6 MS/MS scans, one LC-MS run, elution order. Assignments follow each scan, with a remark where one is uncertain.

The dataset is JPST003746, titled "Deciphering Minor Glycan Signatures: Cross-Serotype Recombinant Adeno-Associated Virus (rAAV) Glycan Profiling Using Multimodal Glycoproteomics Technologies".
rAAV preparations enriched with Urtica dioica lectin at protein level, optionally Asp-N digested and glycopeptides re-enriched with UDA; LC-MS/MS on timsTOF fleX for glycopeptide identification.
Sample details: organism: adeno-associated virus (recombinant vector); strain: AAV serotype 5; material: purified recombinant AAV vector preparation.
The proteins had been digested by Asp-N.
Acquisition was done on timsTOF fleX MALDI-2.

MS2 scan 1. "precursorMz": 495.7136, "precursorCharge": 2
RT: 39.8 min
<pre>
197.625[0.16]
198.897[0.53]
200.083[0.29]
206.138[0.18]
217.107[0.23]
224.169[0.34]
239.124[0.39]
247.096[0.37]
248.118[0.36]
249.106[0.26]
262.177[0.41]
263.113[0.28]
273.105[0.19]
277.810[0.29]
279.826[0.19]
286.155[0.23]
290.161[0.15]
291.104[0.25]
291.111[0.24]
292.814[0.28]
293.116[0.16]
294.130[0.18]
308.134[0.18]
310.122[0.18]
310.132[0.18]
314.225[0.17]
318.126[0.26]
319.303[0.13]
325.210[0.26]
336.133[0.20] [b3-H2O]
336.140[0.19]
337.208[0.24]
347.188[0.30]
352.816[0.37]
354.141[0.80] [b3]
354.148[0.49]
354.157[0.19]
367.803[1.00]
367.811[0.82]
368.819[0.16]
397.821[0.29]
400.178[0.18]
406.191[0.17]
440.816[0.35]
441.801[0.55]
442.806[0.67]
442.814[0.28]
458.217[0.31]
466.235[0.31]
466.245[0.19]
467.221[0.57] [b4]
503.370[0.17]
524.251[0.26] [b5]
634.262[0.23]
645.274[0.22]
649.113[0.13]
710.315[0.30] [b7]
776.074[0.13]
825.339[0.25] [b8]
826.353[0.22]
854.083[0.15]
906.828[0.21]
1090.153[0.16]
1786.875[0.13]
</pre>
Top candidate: DTHLGGEDF (0.90)
Modified residues: none; Observed mass: 989.413 Da

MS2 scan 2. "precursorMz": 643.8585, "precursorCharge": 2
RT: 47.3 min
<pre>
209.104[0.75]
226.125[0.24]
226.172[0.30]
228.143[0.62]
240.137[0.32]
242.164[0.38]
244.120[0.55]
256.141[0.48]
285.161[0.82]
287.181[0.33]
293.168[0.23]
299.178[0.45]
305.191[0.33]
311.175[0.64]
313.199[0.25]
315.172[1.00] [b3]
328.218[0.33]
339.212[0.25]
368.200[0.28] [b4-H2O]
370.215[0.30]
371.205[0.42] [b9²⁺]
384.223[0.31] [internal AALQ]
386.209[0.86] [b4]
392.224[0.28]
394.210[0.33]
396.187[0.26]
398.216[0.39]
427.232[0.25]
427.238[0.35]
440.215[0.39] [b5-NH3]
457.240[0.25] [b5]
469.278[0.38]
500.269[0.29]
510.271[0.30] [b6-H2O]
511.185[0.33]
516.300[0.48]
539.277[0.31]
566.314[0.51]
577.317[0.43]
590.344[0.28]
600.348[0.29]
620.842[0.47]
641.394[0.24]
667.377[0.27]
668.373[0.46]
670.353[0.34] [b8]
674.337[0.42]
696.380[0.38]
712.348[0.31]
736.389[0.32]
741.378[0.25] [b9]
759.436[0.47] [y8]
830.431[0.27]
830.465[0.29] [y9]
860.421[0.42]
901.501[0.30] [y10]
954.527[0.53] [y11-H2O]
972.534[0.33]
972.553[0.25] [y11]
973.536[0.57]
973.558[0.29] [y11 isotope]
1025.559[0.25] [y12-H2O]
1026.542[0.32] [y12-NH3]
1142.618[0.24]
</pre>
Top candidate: DKAAAAAAALQAKS (0.90)
Modified residues: none; Observed mass: 1285.702 Da

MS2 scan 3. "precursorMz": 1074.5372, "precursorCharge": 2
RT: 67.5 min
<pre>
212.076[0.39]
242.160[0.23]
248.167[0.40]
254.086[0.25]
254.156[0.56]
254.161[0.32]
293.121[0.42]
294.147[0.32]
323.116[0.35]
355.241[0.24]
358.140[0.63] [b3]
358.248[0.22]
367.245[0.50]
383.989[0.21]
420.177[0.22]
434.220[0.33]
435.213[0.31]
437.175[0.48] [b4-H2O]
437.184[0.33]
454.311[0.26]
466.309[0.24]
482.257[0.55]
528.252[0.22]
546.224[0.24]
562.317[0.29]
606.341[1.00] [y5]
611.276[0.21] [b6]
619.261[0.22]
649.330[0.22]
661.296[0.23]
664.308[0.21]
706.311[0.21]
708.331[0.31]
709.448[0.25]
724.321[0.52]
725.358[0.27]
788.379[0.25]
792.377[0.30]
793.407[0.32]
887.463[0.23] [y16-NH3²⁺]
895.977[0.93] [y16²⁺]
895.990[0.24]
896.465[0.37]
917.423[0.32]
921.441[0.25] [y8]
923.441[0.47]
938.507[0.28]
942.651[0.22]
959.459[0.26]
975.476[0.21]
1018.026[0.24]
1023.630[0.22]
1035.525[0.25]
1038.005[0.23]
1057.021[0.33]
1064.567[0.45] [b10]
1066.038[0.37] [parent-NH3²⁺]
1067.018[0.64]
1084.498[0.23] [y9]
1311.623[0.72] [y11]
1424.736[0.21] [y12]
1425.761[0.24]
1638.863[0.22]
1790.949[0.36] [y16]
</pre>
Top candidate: DNQPGVLIQVYEGERAMTK (0.90)
Modified residues: none; Observed mass: 2147.060 Da

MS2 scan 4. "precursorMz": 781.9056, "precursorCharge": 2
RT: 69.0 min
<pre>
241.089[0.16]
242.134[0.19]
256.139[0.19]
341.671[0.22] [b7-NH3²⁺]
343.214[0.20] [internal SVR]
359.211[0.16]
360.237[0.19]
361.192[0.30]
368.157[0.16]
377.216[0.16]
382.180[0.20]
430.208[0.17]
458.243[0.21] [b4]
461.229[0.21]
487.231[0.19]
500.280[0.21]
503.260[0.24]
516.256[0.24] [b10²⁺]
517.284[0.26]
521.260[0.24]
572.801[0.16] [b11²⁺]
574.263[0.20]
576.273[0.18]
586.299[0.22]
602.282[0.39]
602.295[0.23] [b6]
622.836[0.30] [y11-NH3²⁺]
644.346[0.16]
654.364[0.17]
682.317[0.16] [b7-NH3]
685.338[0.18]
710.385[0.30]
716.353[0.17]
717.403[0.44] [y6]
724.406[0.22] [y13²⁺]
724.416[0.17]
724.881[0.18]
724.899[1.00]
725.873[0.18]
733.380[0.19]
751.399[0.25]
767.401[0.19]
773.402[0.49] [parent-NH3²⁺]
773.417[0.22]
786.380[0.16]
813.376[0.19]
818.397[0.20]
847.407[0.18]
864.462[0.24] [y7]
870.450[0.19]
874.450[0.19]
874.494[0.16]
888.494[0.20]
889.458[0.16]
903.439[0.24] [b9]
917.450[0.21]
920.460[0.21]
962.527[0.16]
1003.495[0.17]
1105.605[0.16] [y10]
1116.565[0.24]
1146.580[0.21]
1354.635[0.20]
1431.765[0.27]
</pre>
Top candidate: DSVRSGPFGQIFRP (0.50); or DSVRSGPFGQLFRP (0.50)
Observed mass: 1561.797 Da

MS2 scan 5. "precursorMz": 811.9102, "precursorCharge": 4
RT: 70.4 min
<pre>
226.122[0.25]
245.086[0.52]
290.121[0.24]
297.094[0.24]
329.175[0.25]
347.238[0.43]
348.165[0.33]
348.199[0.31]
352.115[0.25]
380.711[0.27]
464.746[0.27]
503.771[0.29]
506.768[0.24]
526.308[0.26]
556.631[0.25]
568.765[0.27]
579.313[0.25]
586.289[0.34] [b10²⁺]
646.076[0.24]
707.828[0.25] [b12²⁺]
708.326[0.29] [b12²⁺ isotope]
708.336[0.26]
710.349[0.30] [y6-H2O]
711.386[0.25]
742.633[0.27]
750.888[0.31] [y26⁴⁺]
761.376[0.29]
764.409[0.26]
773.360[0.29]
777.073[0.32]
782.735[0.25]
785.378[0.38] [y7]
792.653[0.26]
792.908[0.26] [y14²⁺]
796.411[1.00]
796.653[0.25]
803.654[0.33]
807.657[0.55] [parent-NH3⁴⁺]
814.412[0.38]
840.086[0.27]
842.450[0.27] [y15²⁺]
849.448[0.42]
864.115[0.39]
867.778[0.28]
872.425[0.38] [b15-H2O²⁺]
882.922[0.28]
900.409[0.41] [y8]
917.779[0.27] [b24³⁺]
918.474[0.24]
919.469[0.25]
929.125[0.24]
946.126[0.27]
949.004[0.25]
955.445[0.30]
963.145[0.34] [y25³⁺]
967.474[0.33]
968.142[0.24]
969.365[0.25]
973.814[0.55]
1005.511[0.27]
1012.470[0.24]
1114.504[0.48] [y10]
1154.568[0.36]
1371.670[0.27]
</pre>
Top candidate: DEINKRTNAENEFVTIKKDVDGAYM(ox)TKV (0.90)
Modified residues: oxidation on M25; Observed mass: 3243.612 Da

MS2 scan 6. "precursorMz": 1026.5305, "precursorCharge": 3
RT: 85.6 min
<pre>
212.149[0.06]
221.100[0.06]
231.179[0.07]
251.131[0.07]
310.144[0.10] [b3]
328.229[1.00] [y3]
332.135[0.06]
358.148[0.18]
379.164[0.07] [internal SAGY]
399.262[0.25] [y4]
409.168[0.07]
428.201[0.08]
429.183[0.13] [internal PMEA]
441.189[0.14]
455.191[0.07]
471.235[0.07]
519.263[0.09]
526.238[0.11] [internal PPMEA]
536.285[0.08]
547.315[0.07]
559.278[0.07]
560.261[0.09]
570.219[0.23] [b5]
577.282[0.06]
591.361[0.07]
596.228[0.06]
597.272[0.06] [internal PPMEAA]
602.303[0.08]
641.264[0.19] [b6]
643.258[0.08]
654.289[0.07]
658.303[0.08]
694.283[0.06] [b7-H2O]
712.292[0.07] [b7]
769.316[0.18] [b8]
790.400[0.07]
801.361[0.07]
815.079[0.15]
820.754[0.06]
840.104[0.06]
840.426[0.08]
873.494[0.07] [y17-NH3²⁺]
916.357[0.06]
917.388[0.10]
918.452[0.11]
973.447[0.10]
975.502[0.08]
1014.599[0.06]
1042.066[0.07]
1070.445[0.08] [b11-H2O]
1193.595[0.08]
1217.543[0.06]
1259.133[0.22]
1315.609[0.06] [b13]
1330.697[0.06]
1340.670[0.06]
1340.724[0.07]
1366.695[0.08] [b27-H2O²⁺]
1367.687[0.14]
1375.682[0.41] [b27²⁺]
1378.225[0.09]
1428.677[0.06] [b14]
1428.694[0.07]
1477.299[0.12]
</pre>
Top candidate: DPPMEAAGFTAQVIILNHPGQISAGYAPVL (0.90)
Modified residues: none; Observed mass: 3076.570 Da